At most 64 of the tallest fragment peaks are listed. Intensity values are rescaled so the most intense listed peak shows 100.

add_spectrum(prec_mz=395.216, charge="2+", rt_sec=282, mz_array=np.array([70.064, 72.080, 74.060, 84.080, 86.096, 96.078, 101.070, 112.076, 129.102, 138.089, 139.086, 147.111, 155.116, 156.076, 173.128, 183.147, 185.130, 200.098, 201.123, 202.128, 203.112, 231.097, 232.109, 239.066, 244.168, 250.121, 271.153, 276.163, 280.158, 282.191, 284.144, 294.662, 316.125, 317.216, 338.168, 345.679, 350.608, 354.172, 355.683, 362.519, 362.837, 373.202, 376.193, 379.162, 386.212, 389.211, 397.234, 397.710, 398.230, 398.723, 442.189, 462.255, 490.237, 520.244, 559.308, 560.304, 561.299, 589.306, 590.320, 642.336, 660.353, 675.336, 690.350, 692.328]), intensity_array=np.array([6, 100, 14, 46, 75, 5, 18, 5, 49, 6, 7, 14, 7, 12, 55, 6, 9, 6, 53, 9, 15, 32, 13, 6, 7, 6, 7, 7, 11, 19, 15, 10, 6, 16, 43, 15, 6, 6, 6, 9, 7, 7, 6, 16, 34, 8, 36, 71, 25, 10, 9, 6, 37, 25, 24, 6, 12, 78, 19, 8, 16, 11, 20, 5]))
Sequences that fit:
1) VTVNNSR, 90%
Chemical formula: C31H56N12O12; Calculated mass: 788.4141 Da; Share of listed intensity explained: 34%; Bonds covered: 4 of 6; Protein: Formaldehyde activating enzyme homolog (fae, G4SXV0); Protein positions: 74-80; Observed mass: 788.417 Da; Stretches of unproven order: N5-R7
Labelled peaks:
y3 376.193
y4 490.237
y5 589.306
y6 690.350
y6 2+ 345.679
b2 201.123
a2 173.128
precursor-H2O 2+ 386.212
internal NNS 316.125
immonium V 72.080
immonium T 74.060
b2 M+1 202.128

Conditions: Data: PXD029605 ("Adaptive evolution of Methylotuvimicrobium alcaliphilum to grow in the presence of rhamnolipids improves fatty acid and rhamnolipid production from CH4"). The analysed material came from Methylotuvimicrobium alcaliphilum 20Z. Conditions of this sample: material: cells; medium: Pi medium with methane. The sample was digested using trypsin. Instrument | 6550 iFunnel Q-TOF LC/MS.